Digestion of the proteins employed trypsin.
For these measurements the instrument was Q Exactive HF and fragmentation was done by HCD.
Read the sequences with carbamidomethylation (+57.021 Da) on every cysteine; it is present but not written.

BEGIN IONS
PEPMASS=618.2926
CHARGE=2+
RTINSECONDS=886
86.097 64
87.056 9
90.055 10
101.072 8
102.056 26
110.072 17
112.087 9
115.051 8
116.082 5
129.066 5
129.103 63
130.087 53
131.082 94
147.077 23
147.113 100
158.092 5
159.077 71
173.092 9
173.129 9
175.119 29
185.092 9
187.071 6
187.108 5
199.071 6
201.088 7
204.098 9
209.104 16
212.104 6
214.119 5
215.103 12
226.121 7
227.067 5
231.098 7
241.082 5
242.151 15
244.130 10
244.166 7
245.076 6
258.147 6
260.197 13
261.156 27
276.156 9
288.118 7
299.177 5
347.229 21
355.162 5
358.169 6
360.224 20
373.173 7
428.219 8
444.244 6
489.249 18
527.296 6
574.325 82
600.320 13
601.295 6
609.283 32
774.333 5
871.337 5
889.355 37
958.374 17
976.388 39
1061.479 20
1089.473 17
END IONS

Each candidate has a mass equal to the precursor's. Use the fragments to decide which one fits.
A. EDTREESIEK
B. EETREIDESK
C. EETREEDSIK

Answer: C (EETREEDSIK). Totals of matched b and y ions: 4 for A, 3 for B and 8 for C.

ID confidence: 99%
Fragment annotation: 86.097 -> immonium L/I | 102.056 -> a1 | 112.087 -> immonium R-NH3 | 129.103 -> y1-H2O | 130.087 -> y1-NH3 | 147.113 -> y1 | 231.098 -> a2 | 241.082 -> b2-H2O | 260.197 -> y2 | 347.229 -> y3 | 444.244 -> y4-H2O | 489.249 -> y8^2+ | 609.283 -> precursor-H2O^2+ | 774.333 -> b6 | 871.337 -> b7-H2O | 889.355 -> b7 | 958.374 -> b8-H2O | 976.388 -> b8 | 1061.479 -> a9 | 1089.473 -> b9